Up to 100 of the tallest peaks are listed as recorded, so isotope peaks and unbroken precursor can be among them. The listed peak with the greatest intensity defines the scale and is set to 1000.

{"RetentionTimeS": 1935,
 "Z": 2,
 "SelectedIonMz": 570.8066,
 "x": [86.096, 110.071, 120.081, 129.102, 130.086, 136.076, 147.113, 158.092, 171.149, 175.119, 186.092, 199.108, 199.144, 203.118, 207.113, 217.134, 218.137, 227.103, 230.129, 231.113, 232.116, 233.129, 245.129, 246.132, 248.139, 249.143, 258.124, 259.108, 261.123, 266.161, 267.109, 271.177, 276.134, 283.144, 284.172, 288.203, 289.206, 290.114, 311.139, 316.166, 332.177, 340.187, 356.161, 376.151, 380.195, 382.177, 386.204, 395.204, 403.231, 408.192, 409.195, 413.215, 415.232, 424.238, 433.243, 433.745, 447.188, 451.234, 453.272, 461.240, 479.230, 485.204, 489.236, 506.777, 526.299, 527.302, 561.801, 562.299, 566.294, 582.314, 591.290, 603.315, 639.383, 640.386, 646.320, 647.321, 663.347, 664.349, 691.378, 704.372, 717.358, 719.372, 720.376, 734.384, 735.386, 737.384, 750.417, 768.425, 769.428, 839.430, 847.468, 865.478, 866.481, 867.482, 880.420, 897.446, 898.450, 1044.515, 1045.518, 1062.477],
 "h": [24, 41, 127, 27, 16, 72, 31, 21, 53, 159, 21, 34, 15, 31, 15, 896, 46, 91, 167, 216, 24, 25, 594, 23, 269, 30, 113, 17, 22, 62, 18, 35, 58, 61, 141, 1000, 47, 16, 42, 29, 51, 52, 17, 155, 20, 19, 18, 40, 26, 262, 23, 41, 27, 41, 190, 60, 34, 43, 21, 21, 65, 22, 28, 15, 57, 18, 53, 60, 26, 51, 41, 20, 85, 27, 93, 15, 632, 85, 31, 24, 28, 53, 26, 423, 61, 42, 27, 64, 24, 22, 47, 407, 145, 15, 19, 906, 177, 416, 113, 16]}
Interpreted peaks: y_1 +K (147.113), y_2 +H (284.172), y_3 +E (413.215), y_4 +L (526.299), y_5 +L (639.383), y_6 +E (768.425), y_7 +P (865.478), y_7²⁺ (433.243), y_8²⁺ +F (506.777), b_2 +QF (276.134), y_1-H2O (129.102), y_1-NH3 (130.086), y_2-H2O (266.161), y_3-H2O (395.204), y_6-H2O (750.417), y_7-H2O (847.468), y_7-H2O²⁺ (424.238), b_2-H2O (258.124), b_2-NH3 (259.108), b_3-NH3 (356.161), b_4-NH3 (485.204), b_7-H2O (839.430), b_8-NH3²⁺ (489.236), a_2 (248.139), prec-H2O²⁺ (561.801), prec-NH3²⁺ (562.299), internal PEL (340.187), internal LEH (380.195), internal PELL (453.272), internal PELLE (582.314), internal PELLEH (719.372), L/I immonium (86.096), H immonium (110.071), F immonium (120.081), a_2+i (249.143), y_7²⁺+i (433.745), y_4+i (527.302), y_5+i (640.386), internal PELLEH+i (720.376), y_6+i (769.428), y_7+i (866.481), y_7+2i (867.482)
Best hit: QFPELLEHK
Confidence: high
Modified residues: none
Chemical formula: C53H81N13O15
Monoisotopic mass: 1139.5975 Da
Intensity explained: 26%
Backbone bonds with an ion: 8 of 8
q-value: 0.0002
Source protein: Peptidase T (pepT, A0A2A6EH26)
Observed mass: 1139.599 Da
Order not fixed by the main ion series: none

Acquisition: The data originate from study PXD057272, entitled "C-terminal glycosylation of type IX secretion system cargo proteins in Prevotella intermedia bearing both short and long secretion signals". The material is from Prevotella intermedia ATCC 25611 = DSM 20706. Experimental condition: strain: ATCC 25611; medium: brain-heart infusion and tryptic soy broth with hemin, vitamin K and cysteine; time: 24 h growth. The peptides come from proteins digested with trypsin. Mass spectrometer used: Orbitrap Fusion Lumos.